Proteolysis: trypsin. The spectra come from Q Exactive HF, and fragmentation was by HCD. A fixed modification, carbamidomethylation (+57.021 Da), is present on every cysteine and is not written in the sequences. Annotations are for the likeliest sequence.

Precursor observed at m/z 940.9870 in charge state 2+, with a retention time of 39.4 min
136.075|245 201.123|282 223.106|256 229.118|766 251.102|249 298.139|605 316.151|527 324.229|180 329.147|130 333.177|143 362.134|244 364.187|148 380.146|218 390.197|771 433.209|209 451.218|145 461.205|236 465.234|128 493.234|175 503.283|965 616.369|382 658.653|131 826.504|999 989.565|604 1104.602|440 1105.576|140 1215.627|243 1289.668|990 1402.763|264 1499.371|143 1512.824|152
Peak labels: 136.075 (immonium Y) | 201.123 (a2) | 223.106 (SY-28 internal) | 229.118 (b2) | 251.102 (SY internal) | 298.139 (b3-18) | 316.151 (b3) | 324.229 (PLI internal) | 333.177 (y3) | 362.134 (ESY-18 internal) | 364.187 (SYL internal) | 380.146 (ESY internal) | 390.197 (y4) | 461.205 (b4-18) | 503.283 (y5) | 616.369 (y6) | 826.504 (y8) | 989.565 (y9) | 1104.602 (y10) | 1215.627 (y11-17) | 1289.668 (y12) | 1402.763 (y13)
Putative peptide: VESYLGQDYPLIIGGEK (confidence 99%)
Formula: C86H133N19O28; Matched intensity: 88%; Bonds covered: 11 of 16; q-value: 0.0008; Precursor neutral mass: 1879.959 Da; Residues the ladder does not order: V1-E2, G6-Q7, P10-L11, G15-K17